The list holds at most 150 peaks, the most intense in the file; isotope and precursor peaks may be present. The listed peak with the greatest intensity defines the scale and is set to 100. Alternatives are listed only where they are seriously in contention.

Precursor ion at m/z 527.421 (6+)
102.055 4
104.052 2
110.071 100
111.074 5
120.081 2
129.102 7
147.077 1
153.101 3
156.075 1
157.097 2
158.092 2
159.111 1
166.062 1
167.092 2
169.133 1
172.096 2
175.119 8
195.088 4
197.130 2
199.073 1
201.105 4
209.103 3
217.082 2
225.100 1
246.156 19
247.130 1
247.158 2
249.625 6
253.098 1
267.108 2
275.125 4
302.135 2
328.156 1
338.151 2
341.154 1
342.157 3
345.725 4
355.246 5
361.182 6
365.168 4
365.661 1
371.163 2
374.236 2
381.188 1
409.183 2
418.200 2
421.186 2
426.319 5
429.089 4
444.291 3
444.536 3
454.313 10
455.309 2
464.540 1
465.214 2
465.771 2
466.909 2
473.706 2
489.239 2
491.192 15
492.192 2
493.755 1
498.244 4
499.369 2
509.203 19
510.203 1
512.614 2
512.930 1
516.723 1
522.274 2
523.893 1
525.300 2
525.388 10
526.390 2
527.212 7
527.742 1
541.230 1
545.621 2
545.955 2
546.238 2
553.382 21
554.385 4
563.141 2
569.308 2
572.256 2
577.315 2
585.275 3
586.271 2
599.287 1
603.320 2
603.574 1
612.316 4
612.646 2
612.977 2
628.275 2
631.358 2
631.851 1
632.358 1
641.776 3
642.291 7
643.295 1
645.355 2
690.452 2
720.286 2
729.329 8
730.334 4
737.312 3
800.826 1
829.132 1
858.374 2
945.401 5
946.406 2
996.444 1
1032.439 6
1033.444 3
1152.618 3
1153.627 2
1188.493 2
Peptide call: RVVVVHGGGSFGHHHAAEHGVSSESGSHDAR
Confidence: firm, 99%
Lower-ranked matches: -
Modified residues: none | Elemental formula: C132H199N49O43 | Calculated mass: 3158.4891 Da | Matched intensity: 69% | Cleavages seen: 20 of 30 | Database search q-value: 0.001 | Protein match: Isopentenyl phosphate kinase (HVO_2762, D4GWT7) | Protein positions: 42-72 | Order not fixed by the main ion series: R1-V3, G8-G12, H14-A16, H19-V21
Ions assigned:
m/z 102.055: E immonium
m/z 110.071: H immonium
m/z 111.074: H immonium 13C
m/z 120.081: b2-NH3²⁺
m/z 129.102: internal GV-CO
m/z 157.097: internal GV
m/z 158.092: y1-NH3
m/z 167.092: internal HG-CO
m/z 175.119: y1
m/z 195.088: internal HG
m/z 199.073: internal SE-H2O
m/z 209.103: internal HA
m/z 217.082: internal SE
m/z 225.100: internal SH
m/z 246.156: y2
m/z 247.130: internal HH-CO
m/z 247.158: y2 13C
m/z 249.625: y4²⁺
m/z 267.108: internal EH
m/z 275.125: internal HH
m/z 342.157: internal FGH
m/z 345.725: b6²⁺
m/z 355.246: b3
m/z 361.182: y3
m/z 365.168: y7²⁺
m/z 374.236: b7²⁺
m/z 381.188: internal HGVS
m/z 409.183: internal HAAE
m/z 426.319: a4
m/z 454.313: b4
m/z 465.771: b10-H2O²⁺
m/z 498.244: y4
m/z 516.723: y10²⁺
m/z 525.388: a5
m/z 526.390: a5 13C
m/z 545.621: b16³⁺
m/z 545.955: b16³⁺ 13C
m/z 553.382: b5
m/z 554.385: b5 13C
m/z 569.308: b17³⁺
m/z 585.275: y5
m/z 612.316: b18³⁺
m/z 612.646: b18³⁺ 13C
m/z 612.977: b18³⁺ 13C2
m/z 642.291: y6
m/z 643.295: y6 13C
m/z 645.355: b13²⁺
m/z 690.452: b6
m/z 729.329: y7
m/z 730.334: y7 13C
m/z 858.374: y8
m/z 945.401: y9
m/z 946.406: y9 13C
m/z 1032.439: y10
m/z 1033.444: y10 13C
m/z 1152.618: b12
m/z 1153.627: b12 13C

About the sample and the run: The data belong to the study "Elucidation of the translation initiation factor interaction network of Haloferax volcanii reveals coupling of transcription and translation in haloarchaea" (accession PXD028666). The material is from Haloferax volcanii. Nickel-chelating Sepharose affinity eluates dialyzed, trypsin digested, C18 desalted; nanoLC on 50 cm C18 column, Orbitrap Velos Pro, data-dependent CID or HCD MS/MS; Proteome Discoverer SEQUEST search. Enzyme: trypsin. The fragmentation method was HCD, and the measurements were made on LTQ Orbitrap Velos.